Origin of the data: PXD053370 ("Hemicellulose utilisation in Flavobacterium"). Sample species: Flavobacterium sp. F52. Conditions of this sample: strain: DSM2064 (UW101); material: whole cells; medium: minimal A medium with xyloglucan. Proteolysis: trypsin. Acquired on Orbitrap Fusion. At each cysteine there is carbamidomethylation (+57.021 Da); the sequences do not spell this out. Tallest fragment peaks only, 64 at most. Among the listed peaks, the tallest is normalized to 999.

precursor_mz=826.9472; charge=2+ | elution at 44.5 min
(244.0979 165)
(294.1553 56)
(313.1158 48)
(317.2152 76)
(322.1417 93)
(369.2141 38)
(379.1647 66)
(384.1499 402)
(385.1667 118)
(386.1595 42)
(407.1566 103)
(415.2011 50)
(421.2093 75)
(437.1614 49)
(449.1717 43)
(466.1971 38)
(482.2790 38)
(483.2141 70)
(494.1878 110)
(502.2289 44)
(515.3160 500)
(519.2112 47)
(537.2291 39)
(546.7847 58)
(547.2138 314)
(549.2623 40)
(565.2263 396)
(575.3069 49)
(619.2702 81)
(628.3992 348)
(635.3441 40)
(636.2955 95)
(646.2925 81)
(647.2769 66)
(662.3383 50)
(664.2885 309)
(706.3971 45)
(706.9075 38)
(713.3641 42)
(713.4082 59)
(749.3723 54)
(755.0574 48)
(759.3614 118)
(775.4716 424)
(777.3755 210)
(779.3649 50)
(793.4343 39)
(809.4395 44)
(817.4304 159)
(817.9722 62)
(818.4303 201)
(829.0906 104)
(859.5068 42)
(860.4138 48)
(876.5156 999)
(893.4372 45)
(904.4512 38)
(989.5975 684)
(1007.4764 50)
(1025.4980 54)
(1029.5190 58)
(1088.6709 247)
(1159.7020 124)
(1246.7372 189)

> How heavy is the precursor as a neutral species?
1651.880 Da, i.e. (m/z − 1.00728) × 2.

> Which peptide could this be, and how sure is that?
DGAYSAVLTFLPTGLK
Estimated confidence: 99%
Also possible: none

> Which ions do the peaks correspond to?
876.5156 (y8+), 989.5975 (y9+), 515.3160 (y5+), 775.4716 (y7+), 565.2263 (b6+), 628.3992 (y6+), 547.2138 (b6-H2O+), 664.2885 (b7+), 1088.6709 (y10+), 777.3755 (b8+), 818.4303 (parent-NH3++), 1246.7372 (y12+), 1159.7020 (y11+), 759.3614 (b8-H2O+), 494.1878 (b5+), 407.1566 (b4+), 636.2955 (a7+), 322.1417 (int AYS), 646.2925 (b7-H2O+), 317.2152 (y3+), 421.2093 (int YSAV), 1025.4980 (b10+), 1007.4764 (b10-H2O+), 860.4138 (b9-H2O+), 537.2291 (a6+), 369.2141 (int LPTG)